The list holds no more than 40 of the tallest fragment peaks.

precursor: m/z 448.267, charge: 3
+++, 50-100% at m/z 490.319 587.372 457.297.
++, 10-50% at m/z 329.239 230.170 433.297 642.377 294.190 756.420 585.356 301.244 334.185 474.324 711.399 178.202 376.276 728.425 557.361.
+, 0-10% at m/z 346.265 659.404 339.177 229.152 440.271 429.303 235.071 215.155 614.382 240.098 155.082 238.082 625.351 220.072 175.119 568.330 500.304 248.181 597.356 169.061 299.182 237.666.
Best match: (tmt)-VQQGNPGGK(tmt) (confidence 99%)
PTMs: a TMT 6/10/11-plex tag on the N-terminus and a TMT 6/10/11-plex tag on K9 | Intensity explained: 79% | From protein: Lipoma-preferred partner homolog (Lpp, Q8BFW7) | Organism: Mus musculus | Measured neutral mass: 1341.779 Da | Residues the ladder does not order: none
Fragment ions:
- y3, 490.32
- y4, 587.37
- b2, 457.30
- b1, 329.24
- tag ion, 230.17
- y2, 433.30
- b4, 642.38
- y4++, 294.19
- b5, 756.42
- b3, 585.36
- a1, 301.24
- y1, 376.28
- a5, 728.43
- a3, 557.36
- b2-NH3, 440.27
- a2, 429.30
- a4, 614.38
- int(PG), 155.08
- b4-NH3, 625.35
- b3-NH3, 568.33

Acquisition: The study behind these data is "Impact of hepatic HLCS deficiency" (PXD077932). The sample was taken from Mus musculus. The sample: run type: fraction series; material: liver; genotype: Hlcs floxed; time: 24 h fasted; tmt mix: eGFP-injected control and iCre-injected Hlcs liver knockout; fraction: 2. Digested with trypsin. Run on Orbitrap Fusion Lumos, fragmented with HCD.